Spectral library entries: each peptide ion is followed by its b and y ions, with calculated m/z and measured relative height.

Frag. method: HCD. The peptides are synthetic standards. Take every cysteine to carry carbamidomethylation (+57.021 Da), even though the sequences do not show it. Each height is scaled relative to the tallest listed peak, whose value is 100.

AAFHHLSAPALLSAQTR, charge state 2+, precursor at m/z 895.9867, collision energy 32
175.119	8	y1
276.167	2	y2
290.150	2	b3
404.225	2	y3
427.209	47	b4
475.262	3	y4
502.259	2	b10²⁺
558.801	2	b11²⁺
562.294	8	y5
564.268	49	b5
675.378	7	y6
677.352	33	b6
682.886	17	y13²⁺
751.415	16	y14²⁺
764.384	11	b7
788.462	3	y7
824.950	3	y15²⁺
835.421	11	b8
859.500	3	y8
860.468	2	y16²⁺
956.552	77	y9
1003.511	3	b10
1027.589	29	y10
1114.621	100	y11
1227.706	81	y12
1364.765	53	y13
1501.823	2	y14

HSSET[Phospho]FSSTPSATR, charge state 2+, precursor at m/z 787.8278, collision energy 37
175.119	44	y1
225.098	100	b2
312.130	8	b3
441.173	9	b4
531.289	53	y5
632.336	15	y6
719.368	32	y7
806.400	74	y8
953.469	57	y9

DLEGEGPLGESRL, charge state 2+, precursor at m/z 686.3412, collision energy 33
229.118	78	b2
288.203	6	y2
358.161	18	b3
375.235	38	y3
386.222	16	y7²⁺
414.732	8	y8²⁺
415.182	12	b4
504.278	12	y4
544.225	2	b5
561.299	70	y5
601.246	2	b6
674.383	10	y6
771.436	50	y7
828.457	100	y8
957.500	14	y9
1014.521	58	y10
1143.564	18	y11

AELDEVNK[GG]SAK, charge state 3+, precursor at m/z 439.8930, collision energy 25
147.113	16	y1
201.087	92	b2
218.150	12	y2
274.164	5	y4²⁺
305.182	33	y3
314.171	6	b3
331.185	6	y5²⁺
380.719	6	y6²⁺
445.241	10	y7²⁺
502.754	41	y8²⁺
547.320	27	y4
558.241	16	b5
559.296	100	y9²⁺
623.817	11	y10²⁺
661.363	94	y5
760.431	41	y6
889.474	33	y7
1004.501	42	y8

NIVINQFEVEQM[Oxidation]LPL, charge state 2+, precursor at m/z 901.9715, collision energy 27
228.134	13	b2
229.155	100	y2
327.203	18	b3
342.239	7	y3
440.287	6	b4
489.274	1	y4
554.330	2	b5
682.388	4	b6
829.457	4	b7
958.499	6	b8
1057.568	6	b9
1186.610	3	b10
1314.669	3	b11
1461.704	5	b12
1574.788	3	b13
1575.809	2	y13

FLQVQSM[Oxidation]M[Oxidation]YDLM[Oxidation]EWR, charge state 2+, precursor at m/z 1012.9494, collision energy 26
175.119	17	y1
261.160	19	b2
361.198	24	y2
389.218	100	b3
488.287	36	b4
490.241	22	y3
616.345	17	b5
637.276	25	y4
661.764	1	y9²⁺
703.377	6	b6
705.280	6	y10²⁺
750.360	21	y5
769.310	12	y11²⁺
818.844	16	y12²⁺
850.413	3	b7
865.387	29	y6
882.873	19	y13²⁺
939.415	3	y14²⁺
997.448	4	b8
1028.451	18	y7
1160.511	4	b9
1175.486	17	y8
1275.538	4	b10
1322.521	13	y9
1388.622	3	b11
1409.553	40	y10
1535.658	1	b12
1537.612	23	y11
1636.680	8	y12

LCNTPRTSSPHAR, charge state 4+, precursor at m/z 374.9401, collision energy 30
175.119	27	y1
192.111	4	y3²⁺
240.638	34	y4²⁺
246.156	18	y2
274.122	3	b2
284.154	3	y5²⁺
336.849	2	y9³⁺
383.215	27	y3
461.890	8	y12³⁺
480.268	37	y4
504.770	100	y9²⁺
555.294	47	y10²⁺
567.300	9	y5
612.316	41	y11²⁺
654.332	6	y6
755.379	9	y7

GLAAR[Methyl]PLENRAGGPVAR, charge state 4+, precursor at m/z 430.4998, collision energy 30
171.113	5	b2
175.119	3	y1
412.898	2	y12³⁺
449.254	10	y9²⁺
469.604	1	y13³⁺
493.283	14	y14³⁺
513.776	1	y10²⁺
516.962	100	y15³⁺
556.320	3	y6
570.318	1	y11²⁺
618.844	14	y12²⁺
627.357	3	y7
687.884	3	b14²⁺

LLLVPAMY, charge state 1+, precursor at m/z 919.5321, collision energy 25
227.175	8	b2
313.122	12	y2
340.259	31	b3
439.328	13	b4
481.212	100	y4
580.280	8	y5
607.418	3	b6
738.458	8	b7

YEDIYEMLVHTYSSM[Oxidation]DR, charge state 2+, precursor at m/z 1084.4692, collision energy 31
175.119	28	y1
293.113	36	b2
408.140	95	b3
521.224	26	b4
524.213	3	y4
611.245	18	y5
684.288	5	b5
742.829	5	y12²⁺
774.309	28	y6
813.330	18	b6
824.361	13	y13²⁺
875.356	44	y7
880.903	11	y14²⁺
938.416	11	y15²⁺
944.371	20	b7
1012.415	100	y8
1057.455	16	b8
1111.484	46	y9
1224.568	26	y10
1293.582	5	b10
1355.608	20	y11
1484.651	11	y12
1647.714	10	y13

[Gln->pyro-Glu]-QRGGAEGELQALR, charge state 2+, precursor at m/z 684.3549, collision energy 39
175.119	100	y1
268.140	43	b2
288.203	15	y2
325.162	5	b3
359.240	28	y3
382.183	3	b4
384.667	8	b8²⁺
441.209	6	b9²⁺
453.220	10	b5
487.299	23	y4
505.239	2	b10²⁺
540.757	2	b11²⁺
582.263	40	b6
600.383	47	y5
639.284	16	b7
729.425	16	y6
768.327	94	b8
786.447	88	y7
881.411	33	b9
915.489	40	y8
986.527	13	y9
1009.470	30	b10
1043.548	14	y10
1080.507	24	b11
1100.569	39	y11
1193.591	10	b12

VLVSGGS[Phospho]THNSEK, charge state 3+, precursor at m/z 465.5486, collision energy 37
147.113	74	y1
213.160	100	b2
276.155	14	y2
307.648	10	y5²⁺
358.172	11	y6²⁺
363.187	16	y3
477.230	48	y4
542.209	9	y10²⁺
614.289	42	y5
715.337	23	y6